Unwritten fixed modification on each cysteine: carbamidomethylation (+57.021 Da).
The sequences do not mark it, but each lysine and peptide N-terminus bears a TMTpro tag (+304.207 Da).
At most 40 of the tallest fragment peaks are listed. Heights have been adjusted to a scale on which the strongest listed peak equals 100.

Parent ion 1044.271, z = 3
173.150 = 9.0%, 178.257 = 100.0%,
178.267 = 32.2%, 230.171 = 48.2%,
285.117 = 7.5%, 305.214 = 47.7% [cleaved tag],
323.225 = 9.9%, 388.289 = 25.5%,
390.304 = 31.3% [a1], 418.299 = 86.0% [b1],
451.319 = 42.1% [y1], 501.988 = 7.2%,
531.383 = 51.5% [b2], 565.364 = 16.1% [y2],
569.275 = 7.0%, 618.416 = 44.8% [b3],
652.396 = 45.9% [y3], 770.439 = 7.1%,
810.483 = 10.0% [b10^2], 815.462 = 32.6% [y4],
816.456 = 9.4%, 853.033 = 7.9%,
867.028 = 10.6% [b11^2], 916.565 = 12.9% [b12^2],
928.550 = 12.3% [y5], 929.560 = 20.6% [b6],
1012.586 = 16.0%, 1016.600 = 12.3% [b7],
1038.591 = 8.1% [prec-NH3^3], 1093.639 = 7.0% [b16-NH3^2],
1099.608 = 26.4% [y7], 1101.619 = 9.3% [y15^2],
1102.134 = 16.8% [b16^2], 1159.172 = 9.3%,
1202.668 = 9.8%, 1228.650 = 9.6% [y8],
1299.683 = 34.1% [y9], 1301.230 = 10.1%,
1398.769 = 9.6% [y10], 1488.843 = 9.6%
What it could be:
  ILSPVDSGNKLVAEGNLYSNK | confident, 99%
PTMs: only the fixed ones; Elemental formula: C121[13C]21H235N29[15N]6O42; Bond coverage: 15 of 20; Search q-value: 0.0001; Protein match: Spectrin beta chain, erythrocytic (Sptb, P15508); Measured neutral mass: 3129.791 Da; Order not shown by the fragments: P4-D6, G8-K10, G15-N16

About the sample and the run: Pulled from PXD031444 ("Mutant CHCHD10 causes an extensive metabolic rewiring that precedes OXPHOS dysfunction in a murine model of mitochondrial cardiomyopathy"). The sample originates from Mus musculus. Recorded for this sample: material: heart. Proteolysis was carried out with trypsin. Precursors were fragmented using HCD; instrument: Orbitrap Fusion Lumos.